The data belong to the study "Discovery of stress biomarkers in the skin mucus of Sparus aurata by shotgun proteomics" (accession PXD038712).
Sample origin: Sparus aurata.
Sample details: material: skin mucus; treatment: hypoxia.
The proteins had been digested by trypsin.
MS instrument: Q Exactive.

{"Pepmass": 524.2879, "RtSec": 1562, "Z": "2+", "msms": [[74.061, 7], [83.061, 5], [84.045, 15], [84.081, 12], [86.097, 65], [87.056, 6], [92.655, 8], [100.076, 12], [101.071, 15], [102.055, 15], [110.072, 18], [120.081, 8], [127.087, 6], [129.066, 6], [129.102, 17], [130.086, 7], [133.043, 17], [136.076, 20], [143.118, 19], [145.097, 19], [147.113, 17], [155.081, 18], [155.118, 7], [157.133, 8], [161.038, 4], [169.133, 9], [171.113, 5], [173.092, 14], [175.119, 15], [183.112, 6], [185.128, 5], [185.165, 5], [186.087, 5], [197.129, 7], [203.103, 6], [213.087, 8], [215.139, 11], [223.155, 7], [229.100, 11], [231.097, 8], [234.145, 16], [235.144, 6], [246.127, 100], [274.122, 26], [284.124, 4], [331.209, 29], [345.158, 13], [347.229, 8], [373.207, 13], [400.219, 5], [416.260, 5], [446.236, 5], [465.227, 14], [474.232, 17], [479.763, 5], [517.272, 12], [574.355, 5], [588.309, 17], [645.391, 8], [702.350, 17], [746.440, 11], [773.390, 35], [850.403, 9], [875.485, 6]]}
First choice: ATETANIISK
Confidence: 99%
Runners-up: none close
Molecular formula: C44H78N12O17
Calculated monoisotopic mass: 1046.5608 Da
Precursor error: +0.4 ppm
Bonds covered: 7 of 9
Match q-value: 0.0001
Protein's organism: Sparus aurata
Measured neutral mass: 1046.561 Da
Identified fragments: 147.113 -> y1 | 234.145 -> y2 | 347.229 -> y3 | 574.355 -> y5 | 645.391 -> y6 | 746.440 -> y7 | 875.485 -> y8 | 173.092 -> b2 | 129.102 -> y1-H2O | 130.086 -> y1-NH3 | 479.763 -> y9-H2O++ | 155.081 -> b2-H2O | 284.124 -> b3-H2O | 145.097 -> a2 | 400.219 -> internal TANI | 74.061 -> immonium T | 84.045 -> immonium E-H2O | 84.081 -> immonium K-NH3 | 86.097 -> immonium L/I | 87.056 -> immonium N | 102.055 -> immonium E
Looks chimeric with: C(cam)LANAADGVR (2+), giving 175.119 -> y1 | 274.122 -> b2 | 331.209 -> y3 | 345.158 -> b3 | 446.236 -> y4 | 517.272 -> y5 | 588.309 -> y6 | 702.350 -> y7 | 773.390 -> y8